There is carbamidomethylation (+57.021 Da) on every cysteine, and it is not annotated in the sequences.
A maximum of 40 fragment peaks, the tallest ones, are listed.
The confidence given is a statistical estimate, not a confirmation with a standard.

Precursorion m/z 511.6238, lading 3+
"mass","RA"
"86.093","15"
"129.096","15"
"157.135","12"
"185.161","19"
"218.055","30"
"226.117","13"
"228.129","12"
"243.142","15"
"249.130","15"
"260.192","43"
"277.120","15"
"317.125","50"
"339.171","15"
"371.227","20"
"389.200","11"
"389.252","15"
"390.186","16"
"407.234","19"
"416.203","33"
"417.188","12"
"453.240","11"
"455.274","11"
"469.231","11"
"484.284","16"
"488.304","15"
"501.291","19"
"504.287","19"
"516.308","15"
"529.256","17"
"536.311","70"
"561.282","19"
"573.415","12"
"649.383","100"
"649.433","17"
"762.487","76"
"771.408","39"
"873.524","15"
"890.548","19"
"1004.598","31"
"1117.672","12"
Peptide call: GCVVLNQLLFELK - secure
Formula: C70H117N17O19S; Monoisotopic mass: 1531.8432 Da; Precursor error: +4.1 ppm; Intensity explained: 54%; Source protein: Mitochondrial protein C2orf69 (C2orf69, Q8N8R5); Precursor neutral mass: 1531.850 Da
Assignments: y5 = 649.383, y6 = 762.487, y4 = 536.311, b3 = 317.125, y2 = 260.192, b4 = 416.203, y8 = 1004.598, b2 = 218.055, y3-H2O = 371.227, y7 = 890.548, int. FE = 277.120, y7-NH3 = 873.524, y9 = 1117.672

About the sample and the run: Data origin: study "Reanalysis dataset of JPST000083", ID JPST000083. The sample was sourced from Homo sapiens. Sample conditions: strain: 414C2 induced pluripotent stem cell line; material: cells. The protease used was trypsin. The instrument in this experiment was TripleTOF 5600.